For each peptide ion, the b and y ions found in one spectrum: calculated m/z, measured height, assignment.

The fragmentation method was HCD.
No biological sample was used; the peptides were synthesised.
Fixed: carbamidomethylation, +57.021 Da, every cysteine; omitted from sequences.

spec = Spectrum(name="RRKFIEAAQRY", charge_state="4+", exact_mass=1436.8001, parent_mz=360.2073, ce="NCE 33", mz=[157.1084, 182.0812, 221.1559, 269.1426, 277.5047, 294.6901, 301.1837, 313.2095, 338.1823, 351.2321, 415.7534, 451.2720, 466.2408, 486.7905, 537.2780, 588.3729, 608.3151, 701.4569, 737.3577, 830.4995], intensity=[2, 7, 4, 2, 2, 8, 3, 4, 26, 12, 92, 57, 100, 10, 51, 3, 16, 1, 2, 2], ann=["b2++", "y1", "b3++", "y4++", "b6+++", "b4++", "b7+++", "b2", "y2", "b5++", "b6++", "b7++", "y3", "b8++", "y4", "b4", "y5", "b5", "y6", "b6"])

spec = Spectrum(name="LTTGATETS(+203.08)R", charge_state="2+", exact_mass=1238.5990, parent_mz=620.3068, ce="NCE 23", mz=[175.1190, 215.1390, 316.1867, 373.2082, 444.2453, 462.7171, 465.2303, 513.2409, 545.2930, 563.7648, 566.2780, 674.3356, 695.3206, 796.3683, 867.4054, 924.4269, 1025.4746, 1126.5222], intensity=[1, 61, 2, 5, 13, 2, 5, 20, 5, 2, 14, 2, 22, 56, 21, 56, 100, 7], ann=["y1", "b2", "b3", "b4", "b5", "y7++", "y2", "y8++", "b6", "y9++", "y3", "b7", "y4", "y5", "y6", "y7", "y8", "y9"])

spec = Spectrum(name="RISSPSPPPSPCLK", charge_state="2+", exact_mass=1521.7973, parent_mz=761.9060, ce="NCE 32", mz=[147.1128, 260.1969, 357.2245, 363.2007, 411.7271, 420.2275, 444.2565, 460.2534, 503.7694, 517.2803, 552.2958, 628.3413, 632.3112, 688.8532, 701.3651, 725.3940, 798.4178, 822.4468, 895.4706, 1006.5316, 1263.6150, 1376.6991], intensity=[17, 22, 4, 4, 17, 9, 9, 4, 9, 83, 4, 100, 13, 4, 17, 4, 26, 9, 52, 91, 17, 17], ann=["y1", "y2", "b3", "b7++", "b8++", "y3", "b4", "b9++", "b10++", "y4", "b11++", "b6", "b12++", "b13++", "y6", "b7", "y7", "b8", "y8", "b10", "b12", "b13"])

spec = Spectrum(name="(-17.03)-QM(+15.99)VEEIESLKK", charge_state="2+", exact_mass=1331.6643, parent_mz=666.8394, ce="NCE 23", mz=[147.1128, 259.0747, 275.2078, 358.1431, 388.2918, 475.3239, 487.1857, 488.2715, 537.8057, 604.3665, 611.3234, 616.2283, 717.4505, 729.3124, 846.4931, 858.3550, 945.3870, 975.5357, 1074.6041], intensity=[49, 85, 36, 92, 13, 58, 66, 24, 72, 100, 4, 87, 99, 40, 89, 15, 4, 75, 22], ann=["y1", "b2", "y2", "b3", "y3", "y4", "b4", "y8++", "y9++", "y5", "y10++", "b5", "y6", "b6", "y7", "b7", "b8", "y8", "y9"])

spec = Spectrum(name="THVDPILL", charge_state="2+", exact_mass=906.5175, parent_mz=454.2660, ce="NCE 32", mz=[132.1019, 239.1139, 245.1860, 275.6346, 338.1823, 453.2092, 550.2620, 663.3461, 776.4301], intensity=[53, 56, 42, 2, 48, 100, 64, 97, 16], ann=["y1", "b2", "y2", "b5++", "b3", "b4", "b5", "b6", "b7"])

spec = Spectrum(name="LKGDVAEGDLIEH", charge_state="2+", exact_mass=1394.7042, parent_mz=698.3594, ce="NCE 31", mz=[156.0768, 242.1863, 285.1194, 398.2034, 414.2347, 511.2875, 513.3031, 641.8173, 683.3359, 713.3828, 812.3785, 883.4156, 885.4312, 982.4840, 998.5153, 1111.5994, 1154.5323, 1240.6420], intensity=[100, 14, 20, 10, 8, 8, 3, 24, 7, 4, 9, 18, 4, 5, 11, 7, 34, 7], ann=["y1", "b2", "y2", "y3", "b4", "y4", "b5", "y12++", "y6", "b7", "y7", "y8", "b9", "y9", "b10", "b11", "y11", "b12"])

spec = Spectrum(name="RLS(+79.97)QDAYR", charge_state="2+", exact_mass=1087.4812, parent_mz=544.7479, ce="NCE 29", mz=[175.1190, 270.1924, 338.1823, 409.2194, 437.1908, 524.2463, 652.3049, 680.2763, 751.3134, 819.3033, 914.3768], intensity=[44, 29, 8, 100, 2, 8, 35, 30, 13, 9, 9], ann=["y1", "b2", "y2", "y3", "b3", "y4", "y5", "b5", "b6", "y6", "b7"])